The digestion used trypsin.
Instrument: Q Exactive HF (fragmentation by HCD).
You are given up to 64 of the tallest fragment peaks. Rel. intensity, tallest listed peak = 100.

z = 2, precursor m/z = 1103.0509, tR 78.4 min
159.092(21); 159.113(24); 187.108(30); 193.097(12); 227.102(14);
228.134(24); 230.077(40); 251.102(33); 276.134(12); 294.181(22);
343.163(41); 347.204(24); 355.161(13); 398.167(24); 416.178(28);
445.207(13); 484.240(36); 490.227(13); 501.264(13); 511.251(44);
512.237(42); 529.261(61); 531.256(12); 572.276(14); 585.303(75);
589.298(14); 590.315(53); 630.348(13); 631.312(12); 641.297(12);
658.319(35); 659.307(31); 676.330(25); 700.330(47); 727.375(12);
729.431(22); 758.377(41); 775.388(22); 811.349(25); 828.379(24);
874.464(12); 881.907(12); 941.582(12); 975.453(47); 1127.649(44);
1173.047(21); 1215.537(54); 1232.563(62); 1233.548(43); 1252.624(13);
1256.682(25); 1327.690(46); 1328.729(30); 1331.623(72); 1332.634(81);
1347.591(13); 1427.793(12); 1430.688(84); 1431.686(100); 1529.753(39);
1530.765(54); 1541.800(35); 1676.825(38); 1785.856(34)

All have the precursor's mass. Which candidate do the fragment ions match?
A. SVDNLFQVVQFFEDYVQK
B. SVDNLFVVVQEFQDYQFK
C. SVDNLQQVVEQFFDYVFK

Answer: B (SVDNLFVVVQEFQDYQFK). Count the b and y ions that match: 6 for A, 16 for B and 5 for C.

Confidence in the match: very strong
Annotation:
159.113: a2
187.108: b2
228.134: int(NL)
230.077: int(DN)
276.134: int(FQ)
294.181: y2
343.163: int(DNL)
398.167: b4-H2O
416.178: b4
490.227: int(DNLF)
501.264: a5
511.251: b5-H2O
512.237: b5-NH3
529.261: b5
585.303: y4
658.319: b6-H2O
659.307: b6-NH3
676.330: b6
700.330: y5
758.377: b7-NH3
775.388: b7
811.349: y6-NH3
828.379: y6
874.464: b8
975.453: y7
1215.537: y9-NH3
1232.563: y9
1331.623: y10
1332.634: y10 isotope
1430.688: y11
1431.686: y11 isotope
1529.753: y12
1530.765: y12 isotope
1676.825: y13